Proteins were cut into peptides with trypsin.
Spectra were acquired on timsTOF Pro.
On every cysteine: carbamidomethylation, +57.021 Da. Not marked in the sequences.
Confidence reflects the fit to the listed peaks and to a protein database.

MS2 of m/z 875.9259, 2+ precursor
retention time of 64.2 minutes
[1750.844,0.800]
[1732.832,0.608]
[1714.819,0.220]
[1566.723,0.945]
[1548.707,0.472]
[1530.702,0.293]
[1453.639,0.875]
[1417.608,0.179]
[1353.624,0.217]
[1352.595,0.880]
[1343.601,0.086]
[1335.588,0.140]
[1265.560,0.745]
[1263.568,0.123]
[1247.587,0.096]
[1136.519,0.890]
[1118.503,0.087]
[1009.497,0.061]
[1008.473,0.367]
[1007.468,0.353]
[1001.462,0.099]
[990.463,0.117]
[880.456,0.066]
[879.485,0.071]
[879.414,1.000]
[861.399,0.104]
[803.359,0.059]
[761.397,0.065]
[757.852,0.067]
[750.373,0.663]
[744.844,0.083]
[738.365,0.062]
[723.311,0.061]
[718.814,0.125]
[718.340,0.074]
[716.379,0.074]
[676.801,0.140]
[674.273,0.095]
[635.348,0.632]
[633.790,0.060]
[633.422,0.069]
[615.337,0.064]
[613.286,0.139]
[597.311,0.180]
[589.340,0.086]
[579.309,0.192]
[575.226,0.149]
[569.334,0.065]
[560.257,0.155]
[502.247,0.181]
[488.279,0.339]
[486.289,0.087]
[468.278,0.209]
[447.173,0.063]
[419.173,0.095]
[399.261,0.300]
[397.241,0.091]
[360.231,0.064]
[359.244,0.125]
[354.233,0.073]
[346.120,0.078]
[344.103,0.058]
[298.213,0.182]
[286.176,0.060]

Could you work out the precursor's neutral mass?
Result 1749.837 Da; calc: (m/z − 1.00728) × 2.

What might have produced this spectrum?
AILTSEEQEDFEAIR
Assignment confidence: 0.99

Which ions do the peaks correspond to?
879.414 (y7), 1566.723 (y13), 1136.519 (y9), 1352.595 (y11), 1453.639 (y12), 1750.844 (prec), 1265.560 (y10), 750.373 (y6), 635.348 (y5), 1548.707 (y13-18), 1008.473 (y8 isotope), 1007.468 (y8), 488.279 (y4), 399.261 (b4), 468.278 (b5-18), 298.213 (b3), 560.257 (y9-17^2), 1335.588 (y11-17), 676.801 (y11^2), 359.244 (y3), 718.814 (y12-17^2), 1263.568 (b11), 990.463 (y8-17), 861.399 (y7-18), 1001.462 (b9), 486.289 (b5), 1118.503 (y9-18), 346.120 (SEE internal), 615.337 (b6), 447.173 (TSEE internal)

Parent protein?
Inter-alpha-trypsin inhibitor heavy chain 2 (A0A8C7SDB3, Oncorhynchus mykiss), residues 43 to 57; number of other genes with the same peptide: 7.

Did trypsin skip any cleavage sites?
No.